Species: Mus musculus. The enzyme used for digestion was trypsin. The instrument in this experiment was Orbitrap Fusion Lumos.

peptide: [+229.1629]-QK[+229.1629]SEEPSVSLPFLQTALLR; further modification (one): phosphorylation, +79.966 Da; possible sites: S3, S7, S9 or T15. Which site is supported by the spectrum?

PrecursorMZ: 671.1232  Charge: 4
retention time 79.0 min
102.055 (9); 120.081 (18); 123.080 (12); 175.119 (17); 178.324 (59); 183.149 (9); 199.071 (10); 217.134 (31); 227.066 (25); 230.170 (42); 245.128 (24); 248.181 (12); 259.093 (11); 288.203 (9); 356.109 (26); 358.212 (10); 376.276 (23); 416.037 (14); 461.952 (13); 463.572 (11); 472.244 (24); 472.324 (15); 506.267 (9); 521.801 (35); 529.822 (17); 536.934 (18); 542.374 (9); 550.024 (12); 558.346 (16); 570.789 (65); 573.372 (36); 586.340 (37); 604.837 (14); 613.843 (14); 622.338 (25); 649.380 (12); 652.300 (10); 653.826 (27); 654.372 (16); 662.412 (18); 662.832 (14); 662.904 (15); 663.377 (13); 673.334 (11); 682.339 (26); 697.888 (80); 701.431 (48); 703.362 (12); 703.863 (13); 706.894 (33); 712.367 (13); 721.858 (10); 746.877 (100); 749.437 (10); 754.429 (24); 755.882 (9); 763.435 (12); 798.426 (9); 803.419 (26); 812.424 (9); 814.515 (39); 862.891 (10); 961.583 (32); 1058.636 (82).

The modification is on S3: [+229.1629]-QK[+229.1629]S[+79.9663]EEPSVSLPFLQTALLR. Ion(s) b4^2 at 506.267 and b5^2 at 570.789: match for S3, no match for S7. Compatible with b5^2 at 570.789, b7^2 at 662.832 and b8^2 at 712.367: S3. Not compatible: S9. A fit to b5^2 at 570.789, y6 at 701.431 and y9 at 1058.636 is obtained with S3 and not with T15.

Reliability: near certain, 99%
Matched peaks:
| m/z | ion |
|---|---|
| 746.877 | b9-H2O^2 |
| 1058.636 | y9 |
| 570.789 | b5^2 |
| 701.431 | y6 |
| 230.170 | intact tag |
| 814.515 | y7 |
| 573.372 | y5 |
| 521.801 | b5-H3PO4^2 |
| 706.894 | b9-H3PO4^2 |
| 961.583 | y8 |
| 217.134 | internal-PF-CO |
| 653.826 | b7-H2O^2 |
| 803.419 | b10-H2O^2 |
| 245.128 | internal-PF |
| 120.081 | imm(F) |
| 175.119 | y1 |
| 529.822 | y9^2 |
| 472.324 | y4 |
| 662.832 | b7^2 |
| 613.843 | b7-H3PO4^2 |
| 712.367 | b8^2 |
| 703.863 | b8-H2O^2+i |
| 663.377 | b8-H3PO4^2 |
| 703.362 | b8-H2O^2 |
| 763.435 | b10-H3PO4^2 |
| 259.093 | internal-EE |
| 358.212 | internal-LPF |
| 812.424 | b10^2 |
| 755.882 | b9^2 |
| 506.267 | b4^2 |
| 102.055 | imm(E) |
| 288.203 | y2 |